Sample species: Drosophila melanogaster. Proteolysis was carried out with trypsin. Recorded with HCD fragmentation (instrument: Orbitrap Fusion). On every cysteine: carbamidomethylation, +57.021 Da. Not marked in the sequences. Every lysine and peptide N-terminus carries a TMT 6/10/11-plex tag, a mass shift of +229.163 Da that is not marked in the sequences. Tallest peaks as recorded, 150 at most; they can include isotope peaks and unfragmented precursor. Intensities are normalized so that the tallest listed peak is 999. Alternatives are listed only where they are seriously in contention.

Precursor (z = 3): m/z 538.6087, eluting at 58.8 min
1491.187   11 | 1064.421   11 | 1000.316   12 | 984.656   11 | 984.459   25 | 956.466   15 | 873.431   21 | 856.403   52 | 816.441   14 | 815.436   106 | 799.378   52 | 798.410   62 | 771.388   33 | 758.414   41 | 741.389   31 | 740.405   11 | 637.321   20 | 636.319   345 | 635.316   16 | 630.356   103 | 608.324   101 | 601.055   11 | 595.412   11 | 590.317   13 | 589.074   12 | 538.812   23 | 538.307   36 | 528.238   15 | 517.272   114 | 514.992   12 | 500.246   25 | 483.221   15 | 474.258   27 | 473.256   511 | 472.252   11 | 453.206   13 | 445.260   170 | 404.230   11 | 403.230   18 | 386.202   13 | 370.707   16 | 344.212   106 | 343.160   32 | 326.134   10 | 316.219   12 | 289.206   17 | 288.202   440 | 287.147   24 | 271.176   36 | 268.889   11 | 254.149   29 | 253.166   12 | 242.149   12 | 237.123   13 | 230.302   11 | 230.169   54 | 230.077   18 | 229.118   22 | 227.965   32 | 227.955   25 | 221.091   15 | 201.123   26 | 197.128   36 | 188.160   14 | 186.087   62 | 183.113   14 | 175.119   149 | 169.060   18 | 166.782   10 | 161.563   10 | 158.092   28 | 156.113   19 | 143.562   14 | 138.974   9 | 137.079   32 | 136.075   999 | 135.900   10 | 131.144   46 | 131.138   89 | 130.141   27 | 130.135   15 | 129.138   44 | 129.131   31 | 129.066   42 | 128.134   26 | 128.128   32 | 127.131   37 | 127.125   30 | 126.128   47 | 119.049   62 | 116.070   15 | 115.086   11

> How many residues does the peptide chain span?
Its length is 11 residues.

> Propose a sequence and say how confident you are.
NEYYGQLNDLR
Estimated probability: 99%

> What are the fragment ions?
{"136.075": "imm(Y)", "473.256": "b2", "288.202": "y2", "636.319": "b3", "445.260": "a2", "175.119": "y1", "517.272": "y4", "815.436": "y7", "344.212": "b1", "630.356": "y5", "608.324": "a3", "131.138": "reporter ion", "798.410": "y7-NH3", "186.087": "int(GQ)", "230.169": "whole tag", "856.403": "b5", "799.378": "b4", "126.128": "reporter ion", "131.144": "reporter ion", "129.138": "reporter ion", "758.414": "y6", "127.131": "reporter ion", "271.176": "y2-NH3", "771.388": "a4", "137.079": "imm(Y) isotope", "343.160": "int(LND)", "128.128": "reporter ion", "741.389": "y6-NH3", "129.131": "reporter ion", "127.125": "reporter ion", "158.092": "y1-NH3", "130.141": "reporter ion", "474.258": "b2 isotope", "128.134": "reporter ion", "201.123": "int(DL-CO)", "984.459": "b6", "500.246": "y4-NH3", "229.118": "int(DL)", "637.321": "b3 isotope", "403.230": "y3", "230.077": "int(ND)", "289.206": "y2 isotope", "370.707": "y6-H2O++", "130.135": "reporter ion", "956.466": "a6", "221.091": "int(YG)", "816.441": "y7 isotope", "386.202": "y3-NH3", "316.219": "a1", "242.149": "int(QL)", "740.405": "y6-H2O", "404.230": "y3 isotope"}

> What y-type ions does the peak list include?
y1, y2, y3, y4, y5, y6 and y7.

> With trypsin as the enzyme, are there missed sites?
None were missed.

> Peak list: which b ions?
b1, b2, b3, b4, b5 and b6.

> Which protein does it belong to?
Isoform BABDB of Myosin heavy chain, muscle (Mhc, P05661-3), residues 1221 to 1231; it is shared, with other genes numbering 1.